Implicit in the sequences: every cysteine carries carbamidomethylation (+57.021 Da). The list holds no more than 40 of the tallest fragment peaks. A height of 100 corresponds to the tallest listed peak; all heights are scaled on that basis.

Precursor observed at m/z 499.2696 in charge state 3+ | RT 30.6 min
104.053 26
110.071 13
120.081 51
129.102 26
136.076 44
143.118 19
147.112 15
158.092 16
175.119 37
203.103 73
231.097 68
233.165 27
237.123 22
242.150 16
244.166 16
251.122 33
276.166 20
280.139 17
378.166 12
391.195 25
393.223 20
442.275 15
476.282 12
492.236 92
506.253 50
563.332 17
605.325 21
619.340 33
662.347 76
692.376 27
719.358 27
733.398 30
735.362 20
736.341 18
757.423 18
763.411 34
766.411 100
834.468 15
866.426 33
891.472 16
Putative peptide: AAHLVAEAAGITSER
Assignment confidence: high
PTMs: none
Molecular formula: C63H106N20O22
Precursor mass error: +5.3 ppm
Share of listed intensity explained: 34%
Bond coverage: 10 of 14
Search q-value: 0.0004
Precursor neutral mass: 1494.787 Da
Order not shown by the fragments: A1-H3, V5-A6, S13-E14
Ions assigned:
| m/z | ion |
|---|---|
| 492.236 | y4 |
| 662.347 | y6 |
| 175.119 | y1 |
| 763.411 | b8 |
| 692.376 | b7 |
| 391.195 | y3 |
| 605.325 | y5 |
| 393.223 | b4 |
| 563.332 | b6 |
| 280.139 | b3 |
| 242.150 | internal AGI |
| 158.092 | y1-NH3 |
| 891.472 | b10 |
| 110.071 | H immonium |

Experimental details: Taxon: Frankia alni. Proteogenomic comparison of the nitrogen-fixing actinobacterium Frankia alni in symbiosis (Alnus glutinosa root nodules, 21 days after inoculation) with nitrogen-replete pure cultures grown on propionate and ammonium. Proteins were quantified by spectral counting to find those more or less abundant in nodules. Protease for the digest: trypsin. Spectra were acquired on Q Exactive HF.